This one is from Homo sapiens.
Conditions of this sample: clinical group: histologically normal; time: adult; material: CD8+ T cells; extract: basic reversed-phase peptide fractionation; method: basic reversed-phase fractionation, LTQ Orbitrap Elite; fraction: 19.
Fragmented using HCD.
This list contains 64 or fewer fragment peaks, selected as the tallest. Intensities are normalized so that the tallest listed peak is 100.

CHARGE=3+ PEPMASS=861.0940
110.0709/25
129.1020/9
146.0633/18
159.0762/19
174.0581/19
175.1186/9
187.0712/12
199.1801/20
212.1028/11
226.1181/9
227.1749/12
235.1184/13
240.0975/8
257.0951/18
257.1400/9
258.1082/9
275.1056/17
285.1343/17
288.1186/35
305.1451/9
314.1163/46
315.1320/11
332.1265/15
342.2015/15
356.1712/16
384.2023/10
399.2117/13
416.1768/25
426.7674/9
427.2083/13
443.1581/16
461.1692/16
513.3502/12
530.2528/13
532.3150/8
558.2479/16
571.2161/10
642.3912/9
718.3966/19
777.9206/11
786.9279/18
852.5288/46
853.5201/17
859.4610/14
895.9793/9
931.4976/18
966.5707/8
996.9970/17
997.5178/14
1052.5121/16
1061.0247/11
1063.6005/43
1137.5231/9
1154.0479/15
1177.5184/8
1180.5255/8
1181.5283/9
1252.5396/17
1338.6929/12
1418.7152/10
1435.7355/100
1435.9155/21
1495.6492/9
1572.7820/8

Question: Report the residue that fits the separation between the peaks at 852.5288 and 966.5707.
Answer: They sit 114.0419 apart, and that matches asparagine (N) (residue mass 114.0429).

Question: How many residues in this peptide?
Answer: Number of residues: 23.

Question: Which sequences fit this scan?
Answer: [+42.0106]-MTGEQMAAFHPSSTPNPLERPIK
Certainty: 0.99

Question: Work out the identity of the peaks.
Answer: 110.0709: immonium H, 129.1020: y1-H2O+, 146.0633: a1+, 174.0581: b1+, 257.0951: b2-H2O+, 275.1056: b2+, 288.1186: internal TGE, 314.1163: b3-H2O+, 315.1320: internal GEQ, 332.1265: b3+, 356.1712: internal AFH, 416.1768: internal TGEQ, 426.7674: y7++, 427.2083: internal AAFH, 443.1581: b4-H2O+, 461.1692: b4+, 513.3502: y4+, 532.3150: y9++, 571.2161: b5-H2O+, 642.3912: y5+, 718.3966: y13++, 777.9206: y14-H2O++, 786.9279: y14++, 852.5288: y7+, 895.9793: y16++, 931.4976: y17++, 966.5707: y8+